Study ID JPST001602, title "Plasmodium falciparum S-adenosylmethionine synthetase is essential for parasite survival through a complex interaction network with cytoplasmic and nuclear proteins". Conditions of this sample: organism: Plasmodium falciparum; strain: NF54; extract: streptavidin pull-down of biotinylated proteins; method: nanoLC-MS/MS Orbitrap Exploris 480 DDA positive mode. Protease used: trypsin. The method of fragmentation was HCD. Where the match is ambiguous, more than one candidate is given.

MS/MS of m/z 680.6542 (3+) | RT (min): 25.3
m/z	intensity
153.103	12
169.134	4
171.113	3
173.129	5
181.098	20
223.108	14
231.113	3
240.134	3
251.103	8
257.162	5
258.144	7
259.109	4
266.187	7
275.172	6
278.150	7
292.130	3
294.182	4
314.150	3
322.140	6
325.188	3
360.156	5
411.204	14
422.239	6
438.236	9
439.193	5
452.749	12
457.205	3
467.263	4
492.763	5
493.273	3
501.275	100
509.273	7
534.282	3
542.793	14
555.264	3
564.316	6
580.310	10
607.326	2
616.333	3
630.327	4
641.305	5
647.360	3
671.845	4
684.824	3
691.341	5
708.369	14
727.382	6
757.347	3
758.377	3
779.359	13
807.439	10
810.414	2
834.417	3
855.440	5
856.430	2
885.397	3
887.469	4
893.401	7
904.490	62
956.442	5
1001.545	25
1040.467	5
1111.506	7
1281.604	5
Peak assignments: 555.264 -> y4 | 757.347 -> y6 +CV | 885.397 -> y7 +Q | 956.442 -> y8 +A | 1281.604 -> y11 +PDI | 641.305 -> y11²⁺ | 684.824 -> y12²⁺ +S
Assignment: VSIDEQSPDIAQCVHENR
ID confidence: 85%
Other candidates: other [15%]
Mods: none
Formula: C83H134N26O32S
Precursor error: +1.4 ppm
Measured neutral mass: 2038.941 Da
Order not shown by the fragments: V1-Q6, P8-I10, C13-V14, H15-R18